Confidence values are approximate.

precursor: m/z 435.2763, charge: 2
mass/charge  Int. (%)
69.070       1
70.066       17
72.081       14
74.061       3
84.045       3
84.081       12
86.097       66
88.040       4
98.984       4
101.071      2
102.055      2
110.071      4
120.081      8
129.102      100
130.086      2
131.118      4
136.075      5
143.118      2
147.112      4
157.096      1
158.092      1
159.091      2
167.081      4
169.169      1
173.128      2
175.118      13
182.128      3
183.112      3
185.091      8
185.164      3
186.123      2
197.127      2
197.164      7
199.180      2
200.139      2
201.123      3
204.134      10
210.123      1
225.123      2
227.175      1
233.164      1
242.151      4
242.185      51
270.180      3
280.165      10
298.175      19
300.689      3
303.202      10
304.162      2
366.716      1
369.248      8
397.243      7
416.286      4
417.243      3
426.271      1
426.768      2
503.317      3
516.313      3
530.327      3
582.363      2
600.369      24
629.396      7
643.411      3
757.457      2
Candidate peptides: {"[Carbamidomethyl]-VIPSLVGK": "probable, 90%"}
Formula: C40H72N10O11
From protein: Glyceraldehyde-3-phosphate dehydrogenase (GapC1, Q9M7R4)
Residues: 259-266
Neutral mass: 868.538 Da
Residues the ladder does not order: none
Fragment matches: 70.066 imm. P, 72.081 imm. V, 84.081 imm. K-NH3, 86.097 imm. L/I, 129.102 a1, 130.086 y1-NH3, 147.112 y1, 157.096 b1, 167.081 int. PS-H2O, 173.128 int. SL-CO, 183.112 int. SL-H2O, 185.091 int. PS, 186.123 y2-H2O, 201.123 int. SL, 204.134 y2, 242.185 a2, 270.180 b2, 280.165 int. IPS-H2O, 298.175 int. IPS, 300.689 y6++, 303.202 y3, 397.243 int. PSLV, 416.286 y4, 426.271 prec-H2O++, 503.317 y5, 582.363 y6-H2O, 600.369 y6

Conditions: The sample was taken from Phaeodactylum tricornutum. Recorded for this sample: material: cells. Proteolysis: trypsin. Note that the instrument was Q Exactive Plus.